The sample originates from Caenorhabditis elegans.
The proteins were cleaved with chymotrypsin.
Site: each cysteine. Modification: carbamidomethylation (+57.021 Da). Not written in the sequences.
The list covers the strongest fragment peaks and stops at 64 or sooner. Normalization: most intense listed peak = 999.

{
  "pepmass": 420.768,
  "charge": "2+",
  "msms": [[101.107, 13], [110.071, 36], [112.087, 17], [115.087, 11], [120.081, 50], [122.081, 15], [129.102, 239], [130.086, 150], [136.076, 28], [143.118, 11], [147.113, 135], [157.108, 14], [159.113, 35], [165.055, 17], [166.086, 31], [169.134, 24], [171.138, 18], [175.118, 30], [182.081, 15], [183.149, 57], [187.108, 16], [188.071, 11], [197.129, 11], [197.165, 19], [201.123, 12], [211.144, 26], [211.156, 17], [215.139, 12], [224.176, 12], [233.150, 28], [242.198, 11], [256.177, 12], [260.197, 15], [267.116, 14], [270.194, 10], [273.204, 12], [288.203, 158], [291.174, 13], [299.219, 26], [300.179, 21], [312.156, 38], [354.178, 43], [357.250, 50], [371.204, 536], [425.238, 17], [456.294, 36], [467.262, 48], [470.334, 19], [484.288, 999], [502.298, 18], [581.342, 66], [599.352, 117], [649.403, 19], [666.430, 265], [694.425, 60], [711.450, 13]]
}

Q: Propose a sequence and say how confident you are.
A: RVDLPIK, 0.99

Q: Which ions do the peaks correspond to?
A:
101.107: K immonium
112.087: R-NH3 immonium
129.102: y_1-H2O
130.086: y_1-NH3
147.113: y_1
183.149: int LP-CO
211.144: int LP
256.177: b_2
260.197: y_2
291.174: b_5 2+
354.178: b_3-NH3
357.250: y_3
371.204: b_3
425.238: int VDLP
456.294: a_4
467.262: b_4-NH3
470.334: y_4
484.288: b_4
581.342: b_5
666.430: a_6
694.425: b_6

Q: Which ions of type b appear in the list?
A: b2, b3, b4, b5 and b6.

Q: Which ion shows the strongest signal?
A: That peak, m/z 484.288, is b_4: the first 4 residues (RVDL), charge 1+.